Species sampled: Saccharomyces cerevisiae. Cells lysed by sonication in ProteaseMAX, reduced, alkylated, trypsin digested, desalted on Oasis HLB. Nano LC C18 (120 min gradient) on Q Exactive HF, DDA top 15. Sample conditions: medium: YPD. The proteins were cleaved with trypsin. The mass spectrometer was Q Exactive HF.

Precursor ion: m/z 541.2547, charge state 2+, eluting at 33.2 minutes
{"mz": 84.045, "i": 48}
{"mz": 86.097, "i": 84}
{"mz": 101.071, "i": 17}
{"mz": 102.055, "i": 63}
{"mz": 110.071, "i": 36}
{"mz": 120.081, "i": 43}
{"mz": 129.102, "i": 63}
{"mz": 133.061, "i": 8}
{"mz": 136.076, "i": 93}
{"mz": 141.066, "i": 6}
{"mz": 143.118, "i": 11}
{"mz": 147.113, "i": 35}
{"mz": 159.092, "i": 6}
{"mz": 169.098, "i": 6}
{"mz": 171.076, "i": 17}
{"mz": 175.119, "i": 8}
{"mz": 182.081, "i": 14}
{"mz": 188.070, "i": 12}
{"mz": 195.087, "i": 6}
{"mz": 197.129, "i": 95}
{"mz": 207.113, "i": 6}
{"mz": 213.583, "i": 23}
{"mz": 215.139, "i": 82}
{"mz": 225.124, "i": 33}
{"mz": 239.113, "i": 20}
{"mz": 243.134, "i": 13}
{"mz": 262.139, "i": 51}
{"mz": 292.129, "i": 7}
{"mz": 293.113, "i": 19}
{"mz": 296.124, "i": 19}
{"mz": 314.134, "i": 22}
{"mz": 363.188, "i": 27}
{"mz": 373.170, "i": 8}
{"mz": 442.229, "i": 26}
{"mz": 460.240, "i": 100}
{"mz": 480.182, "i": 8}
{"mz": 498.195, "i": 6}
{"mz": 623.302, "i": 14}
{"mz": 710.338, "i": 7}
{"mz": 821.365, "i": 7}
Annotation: 460.240 -> y4+; 136.076 -> imm Y; 86.097 -> imm L/I; 215.139 -> a2+; 129.102 -> y1-H2O+; 102.055 -> a1+; 262.139 -> y2+; 84.045 -> imm E-H2O; 147.113 -> y1+; 225.124 -> b2-H2O+; 363.188 -> y3+; 442.229 -> y4-H2O+; 314.134 -> internal PTD; 296.124 -> internal PTD-H2O; 623.302 -> y5+; 243.134 -> b2+; 821.365 -> y7-H2O+; 710.338 -> y6+
Matches:
#1 ELESYPTDK [0.99]
Modifications: none; Monoisotopic mass: 1080.4975 Da; Precursor error: -2.5 ppm; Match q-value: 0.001; Protein's organism: Saccharomyces cerevisiae; Neutral mass: 1080.495 Da; Residues whose order the peaks leave open: E1-L2